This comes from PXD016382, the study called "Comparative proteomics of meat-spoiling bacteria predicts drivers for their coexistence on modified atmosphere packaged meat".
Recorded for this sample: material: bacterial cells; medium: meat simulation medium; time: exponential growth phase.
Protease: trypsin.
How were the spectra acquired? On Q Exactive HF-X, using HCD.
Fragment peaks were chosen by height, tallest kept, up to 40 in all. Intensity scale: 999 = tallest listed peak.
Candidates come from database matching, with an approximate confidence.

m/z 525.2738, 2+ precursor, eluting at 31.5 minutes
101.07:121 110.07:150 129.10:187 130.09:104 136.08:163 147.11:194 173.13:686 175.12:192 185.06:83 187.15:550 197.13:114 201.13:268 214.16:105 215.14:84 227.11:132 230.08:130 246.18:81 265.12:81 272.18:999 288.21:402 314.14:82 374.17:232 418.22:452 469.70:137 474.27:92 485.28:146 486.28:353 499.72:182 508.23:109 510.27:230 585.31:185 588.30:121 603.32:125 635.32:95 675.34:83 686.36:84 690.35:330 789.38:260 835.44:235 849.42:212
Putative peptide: TVYTPTDPR (very strong)
Mods: none
Calculated monoisotopic mass: 1048.5189 Da
Cleavages seen: 5 of 8
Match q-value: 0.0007
Order not fixed by the main ion series: T1-V2, P5-D7
Marked peaks: 136.08 Imm-Y | 173.13 a2 | 175.12 y1 | 201.13 b2 | 272.18 y2 | 314.14 internal-PTD | 585.31 y5 | 686.36 y6 | 849.42 y7